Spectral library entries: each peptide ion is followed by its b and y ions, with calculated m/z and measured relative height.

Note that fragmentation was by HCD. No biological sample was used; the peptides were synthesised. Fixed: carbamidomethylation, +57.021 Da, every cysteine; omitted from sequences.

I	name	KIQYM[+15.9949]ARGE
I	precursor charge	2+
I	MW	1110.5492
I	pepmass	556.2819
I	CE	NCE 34
148.060:0.76 [y1]
205.082:0.05 [y2]
242.186:0.30 [b2]
361.183:0.08 [y3]
370.245:0.16 [b3]
432.220:0.22 [y4]
435.692:0.05 [y7²⁺]
454.245:0.08 [b7²⁺]
482.755:0.03 [b8²⁺]
533.308:0.03 [b4]
579.255:0.16 [y5]
680.344:0.03 [b5]
742.319:0.46 [y6]
870.377:1.00 [y7]
983.461:0.43 [y8]

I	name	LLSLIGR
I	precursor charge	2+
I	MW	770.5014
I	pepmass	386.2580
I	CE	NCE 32
175.119:0.06 [y1]
227.175:0.10 [b2]
232.140:0.04 [y2]
314.207:0.04 [b3]
345.224:0.11 [y3]
458.309:0.08 [y4]
545.341:1.00 [y5]
658.425:0.19 [y6]

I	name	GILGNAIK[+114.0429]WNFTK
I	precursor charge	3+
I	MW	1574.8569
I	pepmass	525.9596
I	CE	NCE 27
147.113:0.07 [y1]
171.113:0.30 [b2]
248.160:0.07 [y2]
284.197:0.05 [b3]
395.229:0.06 [y3]
469.248:0.16 [y6²⁺]
509.272:0.20 [y4]
525.790:0.15 [y7²⁺]
561.309:0.07 [y8²⁺]
618.330:0.15 [y9²⁺]
646.841:0.45 [y10²⁺]
695.351:0.53 [y5]
703.383:1.00 [y11²⁺]
759.925:0.01 [y12²⁺]
937.489:0.45 [y6]
1050.573:0.19 [y7]
1121.610:0.09 [y8]
1235.653:0.01 [y9]

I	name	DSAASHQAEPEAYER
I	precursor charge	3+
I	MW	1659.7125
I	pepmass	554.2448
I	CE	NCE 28
175.119:0.07 [y1]
203.066:0.18 [b2]
274.103:0.08 [b3]
304.162:0.04 [y2]
345.140:0.03 [b4]
349.149:0.01 [b7²⁺]
382.682:0.94 [y6²⁺]
384.667:0.04 [b8²⁺]
449.188:0.06 [b9²⁺]
467.225:0.12 [y3]
538.262:0.39 [y4]
569.231:0.04 [b6]
615.281:0.07 [y10²⁺]
658.797:0.11 [y11²⁺]
667.305:0.24 [y5]
679.286:0.02 [b13²⁺]
694.315:0.25 [y12²⁺]
697.290:0.09 [b7]
729.834:0.39 [y13²⁺]
764.357:1.00 [y6]
768.327:0.19 [b8]
773.350:0.02 [y14²⁺]
893.400:0.06 [y7]
897.370:0.40 [b9]
964.437:0.10 [y8]
1092.496:0.05 [y9]

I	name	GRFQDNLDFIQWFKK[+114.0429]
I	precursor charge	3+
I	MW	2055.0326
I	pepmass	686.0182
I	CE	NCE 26
361.703:0.03 [y4²⁺]
389.251:0.24 [y2]
416.209:0.07 [b7²⁺]
425.732:0.13 [y5²⁺]
473.723:0.27 [b8²⁺]
482.274:0.10 [y6²⁺]
489.257:0.03 [b4]
536.319:0.48 [y3]
547.257:0.41 [b9²⁺]
555.808:0.05 [y7²⁺]
603.799:0.16 [b10²⁺]
604.284:0.14 [b5]
667.828:0.10 [b11²⁺]
718.327:0.17 [b6]
722.398:1.00 [y4]
760.868:0.10 [b12²⁺]
831.411:0.13 [b7]
850.457:0.86 [y5]
946.438:0.59 [b8]
963.541:0.24 [y6]
1093.506:0.84 [b9]
1110.609:0.11 [y7]
1206.590:0.28 [b10]
1225.636:0.10 [y8]
1334.649:0.08 [b11]

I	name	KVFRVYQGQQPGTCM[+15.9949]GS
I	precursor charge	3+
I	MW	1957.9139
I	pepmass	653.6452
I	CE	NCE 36
106.050:0.37 [y1]
163.071:0.30 [y2]
228.171:0.07 [b2]
310.107:0.33 [y3]
461.269:0.19 [b7²⁺]
470.137:0.16 [y4]
489.780:0.16 [b8²⁺]
531.340:0.07 [b4]
553.809:0.51 [b9²⁺]
571.185:0.05 [y5]
617.838:1.00 [b10²⁺]
630.409:0.07 [b5]
666.365:0.05 [b11²⁺]
694.875:0.09 [b12²⁺]
725.259:0.40 [y7]
745.399:0.12 [b13²⁺]
793.472:0.16 [b6]
825.414:0.07 [b14²⁺]
921.531:0.14 [b7]
978.552:0.14 [b8]
1106.611:0.28 [b9]
1234.669:0.23 [b10]

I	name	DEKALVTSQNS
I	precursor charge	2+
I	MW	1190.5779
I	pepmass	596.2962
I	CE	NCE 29
106.050:0.10 [y1]
220.093:0.71 [y2]
245.077:0.15 [b2]
328.684:0.02 [b6²⁺]
348.151:0.26 [y3]
373.172:0.15 [b3]
379.208:0.13 [b7²⁺]
422.724:0.04 [b8²⁺]
435.183:0.24 [y4]
444.209:0.44 [b4]
486.753:0.04 [b9²⁺]
536.231:0.41 [y5]
543.775:0.12 [b10²⁺]
557.293:0.75 [b5]
635.299:0.15 [y6]
656.361:1.00 [b6]
748.384:0.02 [y7]
757.409:0.33 [b7]
819.421:0.02 [y8]
844.441:0.12 [b8]
947.516:0.06 [y9]
972.500:0.22 [b9]
1086.543:0.02 [b10]

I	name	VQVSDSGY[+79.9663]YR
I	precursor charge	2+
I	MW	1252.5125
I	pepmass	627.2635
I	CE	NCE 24
175.119:0.02 [y1]
228.134:0.95 [b2]
327.203:0.24 [b3]
338.182:0.03 [y2]
414.235:0.04 [b4]
464.166:0.02 [y7²⁺]
513.700:0.06 [y8²⁺]
529.262:0.04 [b5]
577.729:0.12 [y9²⁺]
581.212:0.02 [y3]
616.294:0.01 [b6]
638.233:0.10 [y4]
725.265:0.17 [y5]
840.292:0.17 [y6]
927.324:0.70 [y7]
1026.393:1.00 [y8]

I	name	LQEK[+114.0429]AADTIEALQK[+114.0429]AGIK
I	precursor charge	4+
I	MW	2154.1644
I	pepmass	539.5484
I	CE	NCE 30
147.113:0.45 [y1]
242.150:0.82 [b2]
260.197:0.14 [y2]
307.169:0.12 [b4²⁺]
315.700:0.04 [y5²⁺]
317.218:0.47 [y3]
342.687:0.17 [b5²⁺]
371.193:0.23 [b3]
378.206:0.09 [b6²⁺]
379.730:0.10 [y6²⁺]
388.255:0.71 [y4]
435.719:0.13 [b7²⁺]
436.272:0.19 [y7²⁺]
471.790:0.18 [y8²⁺]
486.243:0.23 [b8²⁺]
536.311:0.34 [y9²⁺]
542.785:0.08 [b9²⁺]
592.854:0.30 [y10²⁺]
607.307:0.17 [b10²⁺]
613.330:0.19 [b4]
613.658:0.06 [b15³⁺]
630.393:1.00 [y5]
632.666:0.11 [b16³⁺]
638.681:0.08 [y16³⁺]
642.825:0.11 [b11²⁺]
643.377:0.20 [y11²⁺]
681.367:0.09 [y17³⁺]
684.367:0.26 [b5]
700.891:0.33 [y12²⁺]
736.409:0.16 [y13²⁺]
755.405:0.19 [b6]
758.452:0.96 [y6]
771.928:0.06 [y14²⁺]
870.432:0.09 [b7]
871.536:0.45 [y7]
884.465:0.04 [b14²⁺]
942.573:0.58 [y8]
971.479:0.15 [b8]
1071.616:0.51 [y9]
1084.563:0.05 [b9]
1184.700:0.05 [y10]
1284.643:0.05 [b11]

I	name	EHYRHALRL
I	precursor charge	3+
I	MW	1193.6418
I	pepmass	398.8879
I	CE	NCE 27
267.109:0.15 [b2]
288.203:0.05 [y2]
305.195:0.11 [y5²⁺]
362.170:0.03 [b5²⁺]
383.246:0.22 [y6²⁺]
401.287:0.17 [y3]
430.172:0.02 [b3]
464.777:1.00 [y7²⁺]
472.324:0.26 [y4]
532.281:0.04 [b8²⁺]
533.307:0.20 [y8²⁺]
609.383:0.13 [y5]

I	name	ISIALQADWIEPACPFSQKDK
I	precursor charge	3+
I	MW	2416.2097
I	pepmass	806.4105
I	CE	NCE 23
147.113:0.08 [y1]
201.123:0.32 [b2]
314.207:0.12 [b3]
385.245:0.39 [b4]
425.227:0.12 [y7²⁺]
498.329:0.07 [b5]
505.242:0.07 [y8²⁺]
589.287:0.42 [y10²⁺]
653.808:0.12 [y11²⁺]
710.350:0.08 [y12²⁺]
803.390:0.24 [y13²⁺]
812.451:0.07 [b8]
849.446:0.19 [y7]
860.904:0.29 [y14²⁺]
896.422:0.75 [y15²⁺]
960.451:0.99 [y16²⁺]
1009.477:0.07 [y8]
1016.993:0.89 [y17²⁺]
1052.512:1.00 [y18²⁺]
1109.054:0.43 [y19²⁺]
1152.570:0.49 [y20²⁺]
1177.567:0.47 [y10]
1306.610:0.18 [y11]